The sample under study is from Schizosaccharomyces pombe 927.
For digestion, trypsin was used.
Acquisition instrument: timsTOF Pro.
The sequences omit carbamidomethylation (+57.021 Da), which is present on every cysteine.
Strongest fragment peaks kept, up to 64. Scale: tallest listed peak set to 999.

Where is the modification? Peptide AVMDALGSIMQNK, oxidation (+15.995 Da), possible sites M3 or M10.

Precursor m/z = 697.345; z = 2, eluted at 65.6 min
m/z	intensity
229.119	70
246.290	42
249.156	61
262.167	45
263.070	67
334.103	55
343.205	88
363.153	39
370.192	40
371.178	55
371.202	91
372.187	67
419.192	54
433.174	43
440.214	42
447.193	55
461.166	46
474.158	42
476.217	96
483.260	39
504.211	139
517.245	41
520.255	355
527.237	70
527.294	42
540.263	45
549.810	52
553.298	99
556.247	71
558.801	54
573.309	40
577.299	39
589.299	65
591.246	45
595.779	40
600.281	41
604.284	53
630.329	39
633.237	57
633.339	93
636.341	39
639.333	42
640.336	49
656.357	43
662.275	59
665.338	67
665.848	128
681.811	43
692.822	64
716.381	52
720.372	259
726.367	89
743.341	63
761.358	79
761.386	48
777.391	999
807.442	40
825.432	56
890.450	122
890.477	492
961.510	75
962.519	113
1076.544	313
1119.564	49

Checked against y4+ at 520.255, y7+ at 777.391 and y8+ at 890.477: M3 fits, no fit for M10. Site = M3; peptide = AVM[+15.9949]DALGSIMQNK.

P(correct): 99%
Identified fragments:
m/z 520.255: y4+
m/z 633.339: y5+
m/z 720.372: y6+
m/z 777.391: y7+
m/z 890.477: y8+
m/z 961.510: y9+
m/z 1076.544: y10+
m/z 433.174: b4+
m/z 504.211: b5+
m/z 761.358: b8+
m/z 371.202: y3-H2O+
m/z 372.187: y3-NH3+
m/z 440.214: b5-CH4SO+
m/z 553.298: b6-CH4SO+
m/z 743.341: b8-H2O+
m/z 476.217: a5+
m/z 263.070: int M[+15.9949]D
m/z 447.193: int M[+15.9949]DAL